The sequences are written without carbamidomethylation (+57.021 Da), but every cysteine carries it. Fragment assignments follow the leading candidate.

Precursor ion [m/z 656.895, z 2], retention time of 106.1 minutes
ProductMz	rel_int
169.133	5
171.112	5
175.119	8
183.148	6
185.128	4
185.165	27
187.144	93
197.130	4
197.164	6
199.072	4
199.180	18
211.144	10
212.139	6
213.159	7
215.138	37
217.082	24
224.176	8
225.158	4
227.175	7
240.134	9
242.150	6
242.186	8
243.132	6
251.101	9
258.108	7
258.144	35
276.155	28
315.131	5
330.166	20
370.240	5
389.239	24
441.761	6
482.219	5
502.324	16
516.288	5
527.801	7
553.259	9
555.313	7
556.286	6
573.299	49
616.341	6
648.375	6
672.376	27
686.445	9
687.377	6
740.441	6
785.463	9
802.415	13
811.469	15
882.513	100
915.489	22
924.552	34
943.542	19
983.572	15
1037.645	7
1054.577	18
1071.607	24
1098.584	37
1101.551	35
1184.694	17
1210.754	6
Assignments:
y2-H2O: 258.14
b8: 924.55
y2: 276.16
y3: 389.24
y9: 1071.61
y8: 943.54
y9-NH3: 1054.58
y10: 1184.69
y4: 502.32
b7: 811.47
y6: 686.45
b2-H2O: 224.18
b2: 242.19
y9-NH3++: 527.80
b9: 1037.65
precursor-NH3++: 648.38
b6: 740.44
b3: 370.24
b2-NH3: 225.16
Potential peptides: {"KLQEQLALLEK": "99%"}
Chemical formula: C59H105N15O18 | Bond coverage: 8 of 10 | Protein match: MvaT DNA-binding domain-containing protein (PA2667, Q9I0H1) | Residues: 13-23 | Organism: Pseudomonas aeruginosa | Order taken from the database: E4-Q5, E10-K11
Probably mixed in: VIGEIDAAGLAER, charge 2, m/z 657.36; its peaks: y1 175.12, b2 213.16, y6 616.34, y7 687.38, y9 915.49, y11 1101.55

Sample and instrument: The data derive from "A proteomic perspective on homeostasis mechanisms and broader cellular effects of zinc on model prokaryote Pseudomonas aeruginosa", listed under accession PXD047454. Species of origin: Pseudomonas aeruginosa PAO1. Proteomic study of how zinc availability affects Pseudomonas aeruginosa, comparing cultures grown in M9 minimal medium with or without 14.2 µM added Zn2+. Strain MPAO1 and a cntM knockout unable to make the zinc-complexing metabolite pseudopaline were used, with biological triplicates analysed by both DDA and DIA. The sample: material: cells; medium: M9 minimal medium; time: 16 h (mid-log phase). Digested with trypsin. Measured on Q Exactive.